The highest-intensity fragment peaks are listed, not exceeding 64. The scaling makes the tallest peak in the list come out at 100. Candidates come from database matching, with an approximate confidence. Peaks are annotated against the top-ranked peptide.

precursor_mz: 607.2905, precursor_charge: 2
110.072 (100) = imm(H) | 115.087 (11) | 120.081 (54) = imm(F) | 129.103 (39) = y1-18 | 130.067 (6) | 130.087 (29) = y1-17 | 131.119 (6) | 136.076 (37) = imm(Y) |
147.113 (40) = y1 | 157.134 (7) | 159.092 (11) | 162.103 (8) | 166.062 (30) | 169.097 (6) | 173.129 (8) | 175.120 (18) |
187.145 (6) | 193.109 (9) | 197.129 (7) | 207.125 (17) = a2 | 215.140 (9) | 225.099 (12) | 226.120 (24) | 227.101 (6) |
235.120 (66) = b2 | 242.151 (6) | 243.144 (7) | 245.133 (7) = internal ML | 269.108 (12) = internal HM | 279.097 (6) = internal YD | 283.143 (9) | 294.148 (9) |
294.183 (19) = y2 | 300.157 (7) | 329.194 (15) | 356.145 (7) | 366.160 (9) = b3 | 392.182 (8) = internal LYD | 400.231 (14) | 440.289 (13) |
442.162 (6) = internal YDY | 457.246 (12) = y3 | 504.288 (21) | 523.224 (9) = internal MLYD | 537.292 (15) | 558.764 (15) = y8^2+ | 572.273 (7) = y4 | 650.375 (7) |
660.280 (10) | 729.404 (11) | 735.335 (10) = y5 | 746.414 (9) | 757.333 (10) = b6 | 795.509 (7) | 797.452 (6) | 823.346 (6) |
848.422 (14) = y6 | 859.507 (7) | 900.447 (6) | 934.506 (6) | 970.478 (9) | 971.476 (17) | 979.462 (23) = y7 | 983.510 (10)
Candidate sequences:
1. PHMLYDYFK | 99%
Modifications: none; Molecular formula: C59H80N12O14S; Intensity explained: 57%; Backbone bonds with an ion: 8 of 8; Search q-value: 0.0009; Precursor neutral mass: 1212.566 Da

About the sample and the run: Digest: trypsin. Fragmentation: HCD.